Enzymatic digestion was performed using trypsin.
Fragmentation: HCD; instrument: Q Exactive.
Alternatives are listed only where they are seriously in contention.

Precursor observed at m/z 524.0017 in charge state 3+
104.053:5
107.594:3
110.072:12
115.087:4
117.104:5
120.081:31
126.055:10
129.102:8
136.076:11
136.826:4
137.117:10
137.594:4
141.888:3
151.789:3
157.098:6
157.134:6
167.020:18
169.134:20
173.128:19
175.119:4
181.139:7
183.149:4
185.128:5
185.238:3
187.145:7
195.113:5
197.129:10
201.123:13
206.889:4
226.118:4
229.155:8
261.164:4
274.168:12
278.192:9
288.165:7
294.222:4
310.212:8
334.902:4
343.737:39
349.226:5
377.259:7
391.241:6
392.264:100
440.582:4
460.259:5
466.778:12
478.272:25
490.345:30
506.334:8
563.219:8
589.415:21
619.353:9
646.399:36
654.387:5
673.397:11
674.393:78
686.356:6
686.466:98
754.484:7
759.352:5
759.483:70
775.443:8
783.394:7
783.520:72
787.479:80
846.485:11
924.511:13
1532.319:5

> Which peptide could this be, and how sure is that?
R(+6)VESPVLPPVLVPR(+6) (confidence 0.99)

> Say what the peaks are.
y7++ 392.264; y6+ 686.466; b7+ 787.479; b6+ 674.393; y7+ 783.520; a7+ 759.483; y6++ 343.737; a6+ 646.399; y4+ 490.345; b4+ 478.272; y5+ 589.415; internal PV-CO 169.134; internal PV 197.129; y2+ 278.192; internal PVL 310.212; internal PPVLV 506.334; b5++ 288.165; y3+ 377.259; y1+ 181.139; b3+ 391.241; internal PP 195.113; b4-H2O+ 460.259; y2-NH3+ 261.164

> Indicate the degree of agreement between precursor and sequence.
Computed m/z 524.0008, giving +1.8 ppm error.